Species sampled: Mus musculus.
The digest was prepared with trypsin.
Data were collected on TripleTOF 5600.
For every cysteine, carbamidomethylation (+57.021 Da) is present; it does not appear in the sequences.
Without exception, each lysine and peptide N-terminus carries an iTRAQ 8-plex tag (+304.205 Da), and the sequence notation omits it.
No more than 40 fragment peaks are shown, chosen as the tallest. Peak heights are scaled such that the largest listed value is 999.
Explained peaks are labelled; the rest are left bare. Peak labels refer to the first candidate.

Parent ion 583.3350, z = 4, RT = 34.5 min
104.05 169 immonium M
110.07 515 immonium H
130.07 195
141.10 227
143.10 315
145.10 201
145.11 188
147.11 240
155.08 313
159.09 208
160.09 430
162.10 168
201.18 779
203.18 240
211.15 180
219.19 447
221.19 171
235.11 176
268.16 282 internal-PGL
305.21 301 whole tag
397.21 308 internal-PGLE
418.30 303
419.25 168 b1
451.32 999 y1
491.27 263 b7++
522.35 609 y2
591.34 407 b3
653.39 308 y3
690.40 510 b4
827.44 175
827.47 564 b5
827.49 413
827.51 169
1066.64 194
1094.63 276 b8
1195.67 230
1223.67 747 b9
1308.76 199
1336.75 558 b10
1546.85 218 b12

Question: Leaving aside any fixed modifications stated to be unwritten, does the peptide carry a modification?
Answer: None.

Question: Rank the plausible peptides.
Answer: {"NATVHPGLELPLMMAK": 0.99}

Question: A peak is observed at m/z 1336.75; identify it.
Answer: It is b10 at m/z 1336.75: the first 10 residues (NATVHPGLEL), charge 1+.

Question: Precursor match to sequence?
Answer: Computed m/z 583.3351, giving -0.1 ppm error.

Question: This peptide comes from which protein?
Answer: Phosphoribosyl pyrophosphate synthase-associated protein 1 (Prpsap1, Q9D0M1), residues 221 to 236.

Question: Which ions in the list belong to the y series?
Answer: y1, y2 and y3.